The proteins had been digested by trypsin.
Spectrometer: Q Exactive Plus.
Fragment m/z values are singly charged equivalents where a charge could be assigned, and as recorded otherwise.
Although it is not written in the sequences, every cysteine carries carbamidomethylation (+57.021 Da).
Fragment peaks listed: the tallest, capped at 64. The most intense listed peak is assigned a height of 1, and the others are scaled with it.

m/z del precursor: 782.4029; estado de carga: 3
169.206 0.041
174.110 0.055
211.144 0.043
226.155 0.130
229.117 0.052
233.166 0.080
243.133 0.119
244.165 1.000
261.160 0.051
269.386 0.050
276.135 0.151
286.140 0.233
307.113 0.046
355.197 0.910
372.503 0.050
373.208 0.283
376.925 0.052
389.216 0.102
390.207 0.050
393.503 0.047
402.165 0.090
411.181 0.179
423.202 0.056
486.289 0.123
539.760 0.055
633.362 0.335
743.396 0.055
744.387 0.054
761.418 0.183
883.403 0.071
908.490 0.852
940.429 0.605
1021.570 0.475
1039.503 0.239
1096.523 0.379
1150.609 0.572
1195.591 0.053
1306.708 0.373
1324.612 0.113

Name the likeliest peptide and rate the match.
LCHLSSANGVGVELFQFIEPK, 0.99

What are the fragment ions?
* 226.155 = y2-H2O
* 229.117 = internal-VE
* 233.166 = internal-LF-CO
* 243.133 = internal-EL
* 244.165 = y2
* 261.160 = internal-LF
* 276.135 = internal-FQ
* 286.140 = internal-GVE
* 355.197 = y3-H2O
* 373.208 = y3
* 389.216 = internal-LFQ
* 411.181 = b3
* 423.202 = internal-FQF
* 486.289 = y4
* 539.760 = b11-H2O^2+
* 633.362 = y5
* 743.396 = y6-H2O
* 744.387 = y6-NH3
* 761.418 = y6
* 883.403 = b8
* 908.490 = y7
* 940.429 = b9
* 1021.570 = y8
* 1039.503 = b10
* 1096.523 = b11
* 1150.609 = y9
* 1195.591 = b12
* 1306.708 = y11
* 1324.612 = b13

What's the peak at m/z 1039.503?
You are looking at b10 at m/z 1039.503, which corresponds to the first 10 residues (LCHLSSANGV), charge 1+.